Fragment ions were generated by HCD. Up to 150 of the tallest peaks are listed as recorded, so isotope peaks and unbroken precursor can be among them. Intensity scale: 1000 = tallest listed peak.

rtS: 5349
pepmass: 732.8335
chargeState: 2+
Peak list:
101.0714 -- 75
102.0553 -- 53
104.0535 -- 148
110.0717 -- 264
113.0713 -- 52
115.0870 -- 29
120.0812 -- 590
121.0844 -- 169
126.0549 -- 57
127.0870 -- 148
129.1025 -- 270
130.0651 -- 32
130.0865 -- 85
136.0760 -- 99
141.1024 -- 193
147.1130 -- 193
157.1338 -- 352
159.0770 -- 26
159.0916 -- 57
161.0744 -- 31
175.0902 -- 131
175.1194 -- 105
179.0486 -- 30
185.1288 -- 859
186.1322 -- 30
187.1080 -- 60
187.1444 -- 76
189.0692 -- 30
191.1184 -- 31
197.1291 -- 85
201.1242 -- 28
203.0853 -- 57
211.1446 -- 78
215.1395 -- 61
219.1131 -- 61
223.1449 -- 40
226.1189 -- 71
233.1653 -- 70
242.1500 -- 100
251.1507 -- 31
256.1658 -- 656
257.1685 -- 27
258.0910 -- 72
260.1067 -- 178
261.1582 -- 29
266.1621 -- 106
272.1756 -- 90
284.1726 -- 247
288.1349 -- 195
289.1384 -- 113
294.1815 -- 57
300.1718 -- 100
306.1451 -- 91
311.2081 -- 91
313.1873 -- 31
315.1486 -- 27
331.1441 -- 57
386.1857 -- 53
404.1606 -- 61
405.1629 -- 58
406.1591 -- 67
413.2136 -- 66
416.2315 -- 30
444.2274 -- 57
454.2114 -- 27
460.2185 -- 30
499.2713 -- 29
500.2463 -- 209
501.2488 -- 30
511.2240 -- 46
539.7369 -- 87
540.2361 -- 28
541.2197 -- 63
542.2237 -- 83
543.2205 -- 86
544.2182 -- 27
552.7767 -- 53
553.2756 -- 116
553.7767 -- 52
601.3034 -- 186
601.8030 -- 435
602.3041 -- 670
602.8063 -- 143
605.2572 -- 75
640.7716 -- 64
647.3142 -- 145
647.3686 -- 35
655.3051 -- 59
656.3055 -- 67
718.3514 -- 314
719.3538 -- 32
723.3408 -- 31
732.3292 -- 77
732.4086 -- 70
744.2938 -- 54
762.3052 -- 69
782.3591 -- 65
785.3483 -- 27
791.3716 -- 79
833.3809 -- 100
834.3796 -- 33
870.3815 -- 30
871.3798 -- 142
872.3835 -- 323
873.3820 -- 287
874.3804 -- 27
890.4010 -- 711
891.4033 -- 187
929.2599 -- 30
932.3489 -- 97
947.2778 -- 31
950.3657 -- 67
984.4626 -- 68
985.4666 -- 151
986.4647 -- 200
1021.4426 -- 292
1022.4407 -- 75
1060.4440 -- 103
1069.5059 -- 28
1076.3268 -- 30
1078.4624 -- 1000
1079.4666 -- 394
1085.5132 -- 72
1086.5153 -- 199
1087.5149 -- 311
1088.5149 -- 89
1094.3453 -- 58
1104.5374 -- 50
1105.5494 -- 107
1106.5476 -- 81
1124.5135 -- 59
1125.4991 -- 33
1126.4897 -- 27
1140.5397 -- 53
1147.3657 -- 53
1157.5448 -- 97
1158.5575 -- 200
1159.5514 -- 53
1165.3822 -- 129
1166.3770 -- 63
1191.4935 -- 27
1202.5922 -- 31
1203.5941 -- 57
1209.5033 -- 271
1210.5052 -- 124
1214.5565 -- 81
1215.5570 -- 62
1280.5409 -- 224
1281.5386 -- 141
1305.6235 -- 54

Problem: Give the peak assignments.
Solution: [(1078.4624, "y10+"), (185.1288, "b2+"), (890.4010, "y8+"), (256.1658, "b3+"), (120.0812, "Imm-F"), (1079.4666, "y10+ iso1"), (157.1338, "a2+"), (872.3835, "y8-H2O+"), (718.3514, "y6+"), (1021.4426, "y9+"), (873.3820, "y8-H2O+ iso1"), (1209.5033, "y11+"), (129.1025, "y1-H2O+"), (110.0717, "Imm-H"), (284.1726, "y2+"), (1280.5409, "y12+"), (500.2463, "y4+"), (288.1349, "internal-AFS-H2O"), (147.1130, "y1+"), (891.4033, "y8+ iso1"), (260.1067, "internal-AMG"), (104.0535, "Imm-M"), (647.3142, "y5+"), (1281.5386, "y12+ iso1"), (175.0902, "internal-AM-CO"), (1210.5052, "y11+ iso1"), (266.1621, "y2-H2O+"), (1060.4440, "y10-H2O+"), (833.3809, "y7+"), (306.1451, "internal-AFS"), (539.7369, "y10++"), (130.0865, "y1-NH3+"), (605.2572, "y11++"), (1022.4407, "y9+ iso1"), (413.2136, "y3+"), (640.7716, "y12++"), (219.1131, "internal-AF"), (203.0853, "internal-AM"), (331.1441, "internal-AAMG"), (444.2274, "b5+"), (102.0553, "Imm-E"), (511.2240, "y9++"), (834.3796, "y7+ iso1"), (719.3538, "y6+ iso1"), (161.0744, "internal-MG-CO"), (191.1184, "internal-AF-CO"), (189.0692, "internal-MG"), (416.2315, "a5+"), (501.2488, "y4+ iso1"), (186.1322, "b2+ iso1"), (540.2361, "y10++ iso1"), (257.1685, "b3+ iso1"), (874.3804, "y8-H2O+ iso2"), (1191.4935, "y11-H2O+")]

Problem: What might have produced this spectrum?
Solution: LAAMGMGDAFSEHK (99%)